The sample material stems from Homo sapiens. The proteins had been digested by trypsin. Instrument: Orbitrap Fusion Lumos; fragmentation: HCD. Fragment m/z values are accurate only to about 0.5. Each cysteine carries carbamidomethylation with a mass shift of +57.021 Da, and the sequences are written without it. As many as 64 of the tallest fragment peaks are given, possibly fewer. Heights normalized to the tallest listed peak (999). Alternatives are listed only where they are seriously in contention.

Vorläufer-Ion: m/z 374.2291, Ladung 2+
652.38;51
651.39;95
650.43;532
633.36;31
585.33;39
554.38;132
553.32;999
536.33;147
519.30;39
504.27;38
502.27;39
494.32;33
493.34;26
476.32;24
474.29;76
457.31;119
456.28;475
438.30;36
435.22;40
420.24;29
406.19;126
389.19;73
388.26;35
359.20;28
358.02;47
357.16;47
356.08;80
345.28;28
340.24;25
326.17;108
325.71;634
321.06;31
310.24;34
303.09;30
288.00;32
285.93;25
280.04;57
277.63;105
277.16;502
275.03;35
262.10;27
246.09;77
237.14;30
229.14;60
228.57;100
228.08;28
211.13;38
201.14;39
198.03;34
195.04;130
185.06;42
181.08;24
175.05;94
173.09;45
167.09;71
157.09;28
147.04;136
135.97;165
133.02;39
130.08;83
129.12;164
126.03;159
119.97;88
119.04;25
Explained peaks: {"175.05": "y1", "246.09": "y2", "359.20": "y3", "456.28": "y4", "228.57": "y4++", "553.32": "y5", "277.16": "y5++", "650.43": "y6", "325.71": "y6++", "195.04": "b2", "389.19": "b4", "502.27": "b5", "157.09": "y1-H2O", "228.08": "y2-H2O", "536.33": "y5-NH3", "633.36": "y6-NH3", "167.09": "a2", "474.29": "a5", "457.31": "y4 isotope", "554.38": "y5 isotope", "651.39": "y6 isotope"}
Call: PPPPIAR
Est. probability: 0.99
Chemical formula: C35H58N10O8
Calculated monoisotopic mass: 746.4439 Da
Mass error: -0.3 ppm
Bonds covered: 6 of 6
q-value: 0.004
Organism: Homo sapiens
Cleavage: one end was not made by the enzyme
Residues whose order the peaks leave open: none